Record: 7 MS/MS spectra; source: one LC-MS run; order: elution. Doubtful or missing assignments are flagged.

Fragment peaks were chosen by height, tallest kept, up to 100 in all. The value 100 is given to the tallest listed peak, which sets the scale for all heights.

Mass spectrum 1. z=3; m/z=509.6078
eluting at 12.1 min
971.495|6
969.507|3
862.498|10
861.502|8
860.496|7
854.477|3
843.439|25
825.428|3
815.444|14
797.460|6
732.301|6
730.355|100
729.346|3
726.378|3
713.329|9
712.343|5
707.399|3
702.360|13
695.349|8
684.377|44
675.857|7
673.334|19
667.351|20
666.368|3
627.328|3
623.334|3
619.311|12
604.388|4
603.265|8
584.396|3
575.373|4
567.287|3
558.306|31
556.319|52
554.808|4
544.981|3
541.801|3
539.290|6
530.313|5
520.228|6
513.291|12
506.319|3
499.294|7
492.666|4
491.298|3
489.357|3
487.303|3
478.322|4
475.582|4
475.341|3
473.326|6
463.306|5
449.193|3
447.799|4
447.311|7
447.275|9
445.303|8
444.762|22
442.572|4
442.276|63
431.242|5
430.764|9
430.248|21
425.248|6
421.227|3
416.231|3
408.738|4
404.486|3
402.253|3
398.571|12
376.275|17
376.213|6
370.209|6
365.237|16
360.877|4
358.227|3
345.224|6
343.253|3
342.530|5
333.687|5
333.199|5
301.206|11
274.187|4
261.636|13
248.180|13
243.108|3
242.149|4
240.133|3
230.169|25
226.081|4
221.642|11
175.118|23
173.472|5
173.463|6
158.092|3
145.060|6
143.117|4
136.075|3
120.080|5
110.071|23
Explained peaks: y1 +R at 175.118 | y2 +V at 274.187 | y3 +A at 345.224 | y4 +P at 442.276 | y4^2 at 221.642 | y5 +N at 556.319 | y6 +Q at 684.377 | y7 +L at 797.460 | y8 +G at 854.477 | y9 +N(deam) at 969.507 | b1 +(tmt)-A at 301.206 | b2 +E at 430.248 | b3 +Q at 558.306 | b4 +N(deam) at 673.334 | b5 +G at 730.355 | b6 +L at 843.439 | b7 +Q at 971.495 | y1-NH3 at 158.092 | y4-NH3 at 425.248 | y5-NH3 at 539.290 | y6-NH3 at 667.351 | b5-H2O at 712.343 | b5-NH3 at 713.329 | b6-H2O at 825.428 | a2 at 402.253 | a3 at 530.313 | a5 at 702.360 | a6 at 815.444 | LQ internal at 242.149 | QN internal at 243.108 | cleaved tag at 230.169
Likeliest peptide: (tmt)-AEQN(deam)GLQNPAVR
Reliability: almost certain, 99%

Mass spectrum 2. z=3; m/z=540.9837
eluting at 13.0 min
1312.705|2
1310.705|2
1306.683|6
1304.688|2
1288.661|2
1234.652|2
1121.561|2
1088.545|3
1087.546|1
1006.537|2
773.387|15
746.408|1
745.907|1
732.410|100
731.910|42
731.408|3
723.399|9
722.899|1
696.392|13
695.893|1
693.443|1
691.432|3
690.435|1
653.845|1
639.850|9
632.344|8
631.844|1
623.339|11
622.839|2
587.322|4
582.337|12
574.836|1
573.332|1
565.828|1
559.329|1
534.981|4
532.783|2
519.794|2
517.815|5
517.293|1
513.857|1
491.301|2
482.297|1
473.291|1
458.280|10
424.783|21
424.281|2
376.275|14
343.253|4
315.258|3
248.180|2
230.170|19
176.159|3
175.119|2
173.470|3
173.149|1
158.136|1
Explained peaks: y1 +K(tmt) at 376.275 | y2 +D at 491.301 | y3^2 +K(tmt) at 424.783 | y4^2 +D at 482.297 | y5^2 +A at 517.815 | y6^2 +Q(deam) at 582.337 | y7^2 +D at 639.850 | b1 +(tmt)-L at 343.253 | b2 +D at 458.280 | b3 +Q(deam) at 587.322 | b5 +AD at 773.387 | b6^2 +K(tmt) at 565.828 | b7^2 +D at 623.339 | y2-H2O at 473.291 | y6-H2O^2 at 573.332 | a1 at 315.258 | a3 at 559.329 | precursor-H2O^3 at 534.981 | cleaved tag at 230.170
Likeliest peptide: (tmt)-LDQ(deam)ADK(tmt)DK(tmt)
Reliability: almost certain, 99%

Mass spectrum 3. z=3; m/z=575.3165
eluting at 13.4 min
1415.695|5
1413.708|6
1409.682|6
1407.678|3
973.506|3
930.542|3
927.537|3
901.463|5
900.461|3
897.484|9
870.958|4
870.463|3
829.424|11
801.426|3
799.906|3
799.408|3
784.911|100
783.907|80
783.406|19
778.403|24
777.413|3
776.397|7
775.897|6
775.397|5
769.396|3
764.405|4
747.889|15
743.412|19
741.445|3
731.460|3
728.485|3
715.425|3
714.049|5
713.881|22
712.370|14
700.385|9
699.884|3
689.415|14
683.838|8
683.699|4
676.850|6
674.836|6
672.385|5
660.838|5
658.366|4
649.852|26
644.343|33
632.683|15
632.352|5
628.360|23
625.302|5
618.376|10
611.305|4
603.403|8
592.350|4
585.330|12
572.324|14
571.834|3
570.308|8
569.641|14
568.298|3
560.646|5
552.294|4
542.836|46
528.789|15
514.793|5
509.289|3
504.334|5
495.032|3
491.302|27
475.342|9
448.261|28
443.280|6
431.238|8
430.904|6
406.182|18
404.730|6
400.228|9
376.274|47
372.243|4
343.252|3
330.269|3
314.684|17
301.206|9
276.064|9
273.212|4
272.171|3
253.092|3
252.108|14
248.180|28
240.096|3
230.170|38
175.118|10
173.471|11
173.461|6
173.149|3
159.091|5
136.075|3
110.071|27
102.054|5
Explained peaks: none
Likeliest peptide: no reliable match

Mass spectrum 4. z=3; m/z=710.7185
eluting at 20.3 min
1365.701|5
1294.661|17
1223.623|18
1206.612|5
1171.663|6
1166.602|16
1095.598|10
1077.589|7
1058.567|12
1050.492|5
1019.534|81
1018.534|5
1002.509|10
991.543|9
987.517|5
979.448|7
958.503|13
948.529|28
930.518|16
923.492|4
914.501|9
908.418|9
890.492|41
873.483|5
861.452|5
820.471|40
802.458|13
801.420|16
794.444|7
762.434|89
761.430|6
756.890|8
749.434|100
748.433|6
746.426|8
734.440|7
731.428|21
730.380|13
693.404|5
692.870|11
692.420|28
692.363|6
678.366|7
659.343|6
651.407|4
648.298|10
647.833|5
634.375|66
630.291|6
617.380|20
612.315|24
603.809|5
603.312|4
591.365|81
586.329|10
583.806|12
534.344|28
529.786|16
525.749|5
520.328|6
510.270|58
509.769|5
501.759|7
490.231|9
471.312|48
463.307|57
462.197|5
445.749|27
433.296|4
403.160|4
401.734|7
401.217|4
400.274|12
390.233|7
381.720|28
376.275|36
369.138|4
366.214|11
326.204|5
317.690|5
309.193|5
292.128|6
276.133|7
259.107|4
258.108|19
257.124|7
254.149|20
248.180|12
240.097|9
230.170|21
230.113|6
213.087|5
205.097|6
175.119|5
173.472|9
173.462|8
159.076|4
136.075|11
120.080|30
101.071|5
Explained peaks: y1 +K(tmt) at 376.275 | y2 +G at 433.296 | y3 +S at 520.328 | y4 +P at 617.380 | y4^2 at 309.193 | y5 +E at 746.426 | y6 +D at 861.452 | y7 +P at 958.503 | b7 at 1058.567 | b7^2 at 529.786 | b8^2 +I at 586.329 | b10^2 +PD at 692.363 | b11^2 +E at 756.890 | cleaved tag at 230.170 | b10^2 isotope at 692.870
Likeliest peptide: (tmt)-LDRDSIEIPDEPSGK(tmt) at M+1
Reliability: highly likely, 85%
Other possibilities: something unlisted (less likely, 15%)

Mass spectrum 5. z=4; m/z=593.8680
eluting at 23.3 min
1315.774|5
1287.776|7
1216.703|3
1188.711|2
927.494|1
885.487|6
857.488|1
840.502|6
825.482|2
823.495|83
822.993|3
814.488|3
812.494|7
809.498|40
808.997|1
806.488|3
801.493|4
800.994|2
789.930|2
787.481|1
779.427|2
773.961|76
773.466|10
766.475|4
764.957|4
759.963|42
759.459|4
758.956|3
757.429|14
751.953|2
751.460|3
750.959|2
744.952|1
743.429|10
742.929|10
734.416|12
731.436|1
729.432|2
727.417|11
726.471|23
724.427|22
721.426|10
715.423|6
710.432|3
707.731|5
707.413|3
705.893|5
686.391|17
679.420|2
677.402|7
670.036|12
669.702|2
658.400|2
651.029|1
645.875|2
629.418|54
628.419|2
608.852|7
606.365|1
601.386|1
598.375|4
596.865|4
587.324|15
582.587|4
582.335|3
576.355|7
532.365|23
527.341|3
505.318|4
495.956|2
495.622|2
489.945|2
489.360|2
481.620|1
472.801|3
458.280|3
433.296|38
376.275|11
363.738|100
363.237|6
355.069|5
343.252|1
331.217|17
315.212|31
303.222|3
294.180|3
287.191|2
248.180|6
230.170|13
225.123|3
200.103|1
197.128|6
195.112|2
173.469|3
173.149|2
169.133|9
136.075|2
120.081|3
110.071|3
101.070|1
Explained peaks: y1 +K(tmt) at 376.275 | y2 +G at 433.296 | y3 +V at 532.365 | y4 +P at 629.418 | y4^2 at 315.212 | y5 +P at 726.471 | y5^2 at 363.738 | y13^2 at 766.475 | b1 +(tmt)-T at 331.217 | b3 +PV at 527.341 | b4 +A at 598.375 | b5 +E at 727.417 | b6 +L at 840.502 | b9^2 +PVR at 596.865 | b12^2 +PAS at 724.427 | b13^2 +V at 773.961 | b14^2 +V at 823.495 | b12-H2O^2 at 715.423 | b13-H2O^2 at 764.957 | b14-H2O^2 at 814.488 | a1 at 303.222 | PV-CO internal at 169.133 | PP internal at 195.112 | PV internal at 197.128 | VPP internal at 294.180 | cleaved tag at 230.170
Likeliest peptide: (tmt)-TPVAELPVRPASVVPPVGK(tmt) at M+1
Reliability: almost certain, 99%

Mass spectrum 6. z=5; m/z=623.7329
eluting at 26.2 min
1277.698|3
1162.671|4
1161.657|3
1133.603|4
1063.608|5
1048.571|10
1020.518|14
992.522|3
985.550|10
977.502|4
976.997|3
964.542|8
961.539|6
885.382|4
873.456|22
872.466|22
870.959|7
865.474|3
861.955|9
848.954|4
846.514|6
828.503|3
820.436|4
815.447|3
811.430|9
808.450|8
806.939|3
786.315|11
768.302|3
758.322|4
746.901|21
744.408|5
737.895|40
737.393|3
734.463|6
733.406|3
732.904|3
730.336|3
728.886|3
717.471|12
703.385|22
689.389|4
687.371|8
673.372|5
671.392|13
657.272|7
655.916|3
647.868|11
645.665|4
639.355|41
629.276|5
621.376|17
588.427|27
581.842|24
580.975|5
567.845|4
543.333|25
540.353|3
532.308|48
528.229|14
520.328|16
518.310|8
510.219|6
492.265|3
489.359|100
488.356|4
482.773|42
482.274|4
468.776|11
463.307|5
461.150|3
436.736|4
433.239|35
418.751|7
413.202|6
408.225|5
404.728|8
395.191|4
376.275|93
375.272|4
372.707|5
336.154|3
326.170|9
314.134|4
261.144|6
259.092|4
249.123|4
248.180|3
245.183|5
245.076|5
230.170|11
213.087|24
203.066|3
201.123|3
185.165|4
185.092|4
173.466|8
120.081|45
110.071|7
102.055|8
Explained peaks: y1 +K(tmt) at 376.275 | y2 +I at 489.359 | y2^2 at 245.183 | y3 +V at 588.427 | y4 +E at 717.471 | y5 +E at 846.514 | y6 +D at 961.539 | y7 +S at 1048.571 | y8 +L at 1161.657 | y10^2 +PD at 687.371 | y11^2 +T at 737.895 | y12^2 +F at 811.430 | b3 +(tmt)-VVD at 543.333 | b4 +Q at 671.392 | b5 +H at 808.450 | b5^2 at 404.728 | b6 +G at 865.474 | b6^2 at 433.239 | b7 +V at 964.542 | b7^2 at 482.773 | b8 +V at 1063.608 | b8^2 at 532.308 | b9 +V at 1162.671 | b9^2 at 581.842 | b10 +D at 1277.698 | b10^2 at 639.355 | b11^2 +Q at 703.385 | b12^2 +S at 746.901 | b13^2 +F at 820.436 | b14^2 +T at 870.959 | b16^2 +PD at 976.997 | y5-H2O at 828.503 | y11-H2O^2 at 728.886 | b14-H2O^2 at 861.955 | PD-CO internal at 185.092 | LS internal at 201.123 | SD internal at 203.066 | PD internal at 213.087 | DE internal at 245.076 | FT internal at 249.123 | EE internal at 259.092 | TPD internal at 314.134 | PDL internal at 326.170 | SFT internal at 336.154 | PDLS internal at 413.202 | SDEE internal at 461.150 | PDLSD internal at 528.229 | PDLSDE internal at 657.272 | E immonium at 102.055 | H immonium at 110.071 | F immonium at 120.081 | cleaved tag at 230.170 | b16^2 isotope at 977.502
Likeliest peptide: (tmt)-VVDQHGVVVDQSFTPDLSDEEVIK(tmt) at M+1
Reliability: almost certain, 99%

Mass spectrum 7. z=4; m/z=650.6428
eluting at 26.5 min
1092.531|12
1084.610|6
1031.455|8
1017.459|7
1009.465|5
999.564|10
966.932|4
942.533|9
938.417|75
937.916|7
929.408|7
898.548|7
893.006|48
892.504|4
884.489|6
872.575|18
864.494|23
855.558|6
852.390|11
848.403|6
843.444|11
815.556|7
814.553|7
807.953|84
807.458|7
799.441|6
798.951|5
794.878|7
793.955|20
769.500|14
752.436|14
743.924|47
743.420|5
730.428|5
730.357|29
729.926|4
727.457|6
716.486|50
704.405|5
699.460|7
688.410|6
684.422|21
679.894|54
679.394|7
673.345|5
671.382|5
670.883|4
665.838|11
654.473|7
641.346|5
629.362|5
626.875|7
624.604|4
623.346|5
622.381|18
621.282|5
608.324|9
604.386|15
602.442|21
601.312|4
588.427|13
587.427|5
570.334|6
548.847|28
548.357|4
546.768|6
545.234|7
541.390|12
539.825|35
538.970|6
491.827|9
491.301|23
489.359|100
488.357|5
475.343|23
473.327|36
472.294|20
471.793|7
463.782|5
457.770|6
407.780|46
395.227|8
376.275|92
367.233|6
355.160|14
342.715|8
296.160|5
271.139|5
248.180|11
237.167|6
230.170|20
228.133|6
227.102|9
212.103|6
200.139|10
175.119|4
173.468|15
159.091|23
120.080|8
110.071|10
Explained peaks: y1 +K(tmt) at 376.275 | y2 +I at 489.359 | y3 +I at 602.442 | y4 +N at 716.486 | y5 +V at 815.556 | y6 +G at 872.575 | y11^2 at 752.436 | b3 +(tmt)-NLK(tmt) at 814.553 | b3^2 at 407.780 | b5^2 +PA at 491.827 | b6^2 +N at 548.847 | b7^2 +F at 622.381 | b8^2 +D at 679.894 | b9^2 +Q at 743.924 | b10^2 +Q at 807.953 | b11^2 +L at 864.494 | b12^2 +G at 893.006 | b13^2 +V at 942.533 | b14^2 +N at 999.564 | y4-NH3 at 699.460 | b8-H2O^2 at 670.883 | b8-NH3^2 at 671.382 | b10-H2O^2 at 798.951 | b10-NH3^2 at 799.441 | b12-NH3^2 at 884.489 | NI-CO internal at 200.139 | NI internal at 228.133 | GVN internal at 271.139 | PANFD internal at 545.234 | F immonium at 120.080 | cleaved tag at 230.170
Likeliest peptide: (tmt)-NLK(tmt)PANFDQQLGVNIIK(tmt)
Reliability: almost certain, 99%
Specificity: one end was not made by the enzyme

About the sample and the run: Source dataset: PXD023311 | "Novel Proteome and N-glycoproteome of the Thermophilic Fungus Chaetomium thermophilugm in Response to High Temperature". Organism(s): Thermochaetoides thermophila. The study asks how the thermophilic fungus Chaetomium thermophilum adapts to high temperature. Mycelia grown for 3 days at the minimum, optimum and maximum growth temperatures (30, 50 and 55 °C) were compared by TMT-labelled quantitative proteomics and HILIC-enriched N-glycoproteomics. Sample conditions: strain: CGMCC 3.17990; material: mycelium; medium: CCM medium; time: 3 days growth; temperature: 30, 50 and 55 °C mixed in one TMT set; fraction: 6. Digested with trypsin. These are HCD spectra acquired on Q Exactive Plus.